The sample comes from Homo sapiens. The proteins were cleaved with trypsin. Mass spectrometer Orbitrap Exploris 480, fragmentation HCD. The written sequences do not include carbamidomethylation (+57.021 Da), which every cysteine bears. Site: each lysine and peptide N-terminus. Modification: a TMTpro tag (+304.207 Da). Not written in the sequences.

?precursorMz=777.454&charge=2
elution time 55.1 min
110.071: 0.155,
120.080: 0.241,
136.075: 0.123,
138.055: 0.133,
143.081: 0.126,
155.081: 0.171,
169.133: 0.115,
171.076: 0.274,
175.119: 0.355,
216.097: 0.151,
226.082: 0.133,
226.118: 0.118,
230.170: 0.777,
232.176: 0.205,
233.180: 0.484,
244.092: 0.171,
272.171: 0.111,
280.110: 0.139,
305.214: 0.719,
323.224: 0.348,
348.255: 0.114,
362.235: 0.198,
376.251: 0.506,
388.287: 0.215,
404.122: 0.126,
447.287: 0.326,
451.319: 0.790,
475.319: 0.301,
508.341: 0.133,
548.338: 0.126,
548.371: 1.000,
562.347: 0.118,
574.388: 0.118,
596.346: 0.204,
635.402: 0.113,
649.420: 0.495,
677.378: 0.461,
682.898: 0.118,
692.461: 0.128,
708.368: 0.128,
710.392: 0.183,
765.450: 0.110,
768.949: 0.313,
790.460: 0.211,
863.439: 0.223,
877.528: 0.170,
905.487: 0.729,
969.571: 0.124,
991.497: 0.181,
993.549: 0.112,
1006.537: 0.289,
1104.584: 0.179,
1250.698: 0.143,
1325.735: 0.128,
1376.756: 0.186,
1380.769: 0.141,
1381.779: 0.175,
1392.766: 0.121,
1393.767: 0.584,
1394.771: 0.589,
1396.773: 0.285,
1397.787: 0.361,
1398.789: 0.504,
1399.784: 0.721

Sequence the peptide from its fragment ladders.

The precursor is at m/z 777.454, its charge is 2+, and its neutral mass is 1552.893 Da.

With water plus a proton (19.018) as the starting point, the y ladder from the C-terminus reads:
y1 451.319: +432.301 = K(+304.21)
y2 548.371: +97.052 = P
y3 649.420: +101.049 = T
y5 877.528: +228.108 = a gap, perhaps D + L/I, or E + V, or M + P
MH+ minus the last y ion: 676.37 = a mass that would fit W + W, after taking off the terminal +304.21

b ions in order from the N-terminus, measured from a proton (1.007):
b1 376.251: +375.244 = A with the terminal +304.21
b2 447.287: +71.036 = A
b3 548.338: +101.051 = T
b4 677.378: +129.040 = E
b5 790.460: +113.082 = L/I
b6 905.487: +115.027 = D
b7 1006.537: +101.050 = T
Gap between the last b ion and the whole peptide (MH+, less water): 529.35 = a gap, perhaps K(+304.21) + P

Matched peptide: AATELDTPK. Calculated mass: 1552.896 Da. Note that the steps do not separate L from I.

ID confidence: 0.99
Annotated peaks: 305.214 tag ion, 348.255 a1, 376.251 b1, 447.287 b2, 451.319 y1, 548.338 b3, 548.371 y2, 649.420 y3, 677.378 b4, 790.460 b5, 877.528 y5, 905.487 b6, 1006.537 b7